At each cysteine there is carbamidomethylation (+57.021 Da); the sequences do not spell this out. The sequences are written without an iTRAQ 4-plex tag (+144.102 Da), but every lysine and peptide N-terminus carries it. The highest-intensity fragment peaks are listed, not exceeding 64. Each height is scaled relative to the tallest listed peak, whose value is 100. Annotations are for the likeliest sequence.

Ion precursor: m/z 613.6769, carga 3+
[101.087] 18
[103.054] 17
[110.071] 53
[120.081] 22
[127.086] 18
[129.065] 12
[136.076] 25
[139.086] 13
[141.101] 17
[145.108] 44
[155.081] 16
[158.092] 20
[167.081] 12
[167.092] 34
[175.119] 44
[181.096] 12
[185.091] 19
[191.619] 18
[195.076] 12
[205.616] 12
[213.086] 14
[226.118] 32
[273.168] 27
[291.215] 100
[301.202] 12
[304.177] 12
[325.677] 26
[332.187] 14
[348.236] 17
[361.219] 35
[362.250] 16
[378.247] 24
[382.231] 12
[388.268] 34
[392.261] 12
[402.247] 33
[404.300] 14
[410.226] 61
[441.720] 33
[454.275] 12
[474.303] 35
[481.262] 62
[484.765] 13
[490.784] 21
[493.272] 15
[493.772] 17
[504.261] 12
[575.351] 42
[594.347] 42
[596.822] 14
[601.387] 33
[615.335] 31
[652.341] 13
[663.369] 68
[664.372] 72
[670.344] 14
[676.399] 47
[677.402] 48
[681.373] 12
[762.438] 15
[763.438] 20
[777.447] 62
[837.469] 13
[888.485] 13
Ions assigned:
175.119 → y1 +R
361.219 → y3 +SV
474.303 → y4 +L
575.351 → y5 +T
676.399 → y6 +T
777.447 → y7 +T
273.168 → b1 +Q
410.226 → b2 +H
205.616 → b2^2
481.262 → b3 +A
594.347 → b4 +L
681.373 → b5 +S
837.469 → b7 +VG
158.092 → y1-17
888.485 → y8-17
493.272 → y9-17^2
663.369 → b5-18
332.187 → b5-18^2
762.438 → b6-18
382.231 → a2
127.086 → GP-28 internal
155.081 → GP internal
226.118 → PQ internal
110.071 → immonium H
145.108 → cleaved tag
493.772 → y9-17^2 13C
Peptide call: QHALSVGPQTTTLSVR
Assignment confidence: firm
Modified residues: only the fixed ones
Theoretical neutral mass: 1838.0132 Da
Mass error: -2.3 ppm
Explained intensity: 49%
Backbone bonds with an ion: 12 of 15
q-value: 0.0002
Protein: Collagen alpha-1(XII) chain (COL12A1, Q99715)
Measured neutral mass: 1838.009 Da

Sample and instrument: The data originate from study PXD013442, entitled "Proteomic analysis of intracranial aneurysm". The sample was sourced from Homo sapiens. The sample: material: brain vessel tissue; groups in itraq mix: control and three intracranial aneurysm subgroups (pooled). Digestion of the proteins employed trypsin. Spectra from LTQ Orbitrap, fragmentation method HCD.